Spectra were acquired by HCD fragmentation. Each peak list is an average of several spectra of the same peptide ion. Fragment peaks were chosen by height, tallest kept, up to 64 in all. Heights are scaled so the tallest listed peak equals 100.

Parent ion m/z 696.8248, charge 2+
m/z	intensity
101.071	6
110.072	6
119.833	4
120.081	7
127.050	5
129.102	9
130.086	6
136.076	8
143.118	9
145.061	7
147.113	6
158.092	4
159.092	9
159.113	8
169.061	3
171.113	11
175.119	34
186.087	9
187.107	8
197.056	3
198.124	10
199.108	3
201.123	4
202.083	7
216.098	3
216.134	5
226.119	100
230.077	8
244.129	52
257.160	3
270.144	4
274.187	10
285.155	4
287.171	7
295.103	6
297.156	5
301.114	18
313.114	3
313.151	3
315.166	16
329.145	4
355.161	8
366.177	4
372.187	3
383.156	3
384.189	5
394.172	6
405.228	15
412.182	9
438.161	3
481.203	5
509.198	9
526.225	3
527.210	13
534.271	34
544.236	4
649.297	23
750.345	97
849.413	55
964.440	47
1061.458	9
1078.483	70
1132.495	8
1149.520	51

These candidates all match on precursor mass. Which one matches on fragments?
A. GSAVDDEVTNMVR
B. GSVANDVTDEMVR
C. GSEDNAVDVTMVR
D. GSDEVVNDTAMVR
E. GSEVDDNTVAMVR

It's B: GSVANDVTDEMVR. b and y ions matched in the spectrum: 7 for A, 14 for B, 4 for C, 4 for D and 4 for E.

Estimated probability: 0.99
Annotated peaks:
127.050	b_2-H2O
143.118	int. VA-CO
145.061	b_2
158.092	y_1-NH3
159.113	int. SV-CO
171.113	int. VA
175.119	y_1
186.087	int. AN
187.107	int. SV
201.123	int. VT
202.083	int. ND-CO
216.134	a_3
226.119	b_3-H2O
230.077	int. ND
244.129	b_3
257.160	y_2-NH3
274.187	y_2
285.155	int. VAN
287.171	a_4
297.156	b_4-H2O
301.114	int. AND
315.166	b_4
329.145	int. NDV
372.187	int. SVAN
405.228	y_3
412.182	b_5-NH3
526.225	b_6-H2O
527.210	b_6-NH3
534.271	y_4
544.236	b_6
649.297	y_5
750.345	y_6
849.413	y_7
964.440	y_8
1061.458	y_9-NH3
1078.483	y_9
1132.495	y_10-NH3
1149.520	y_10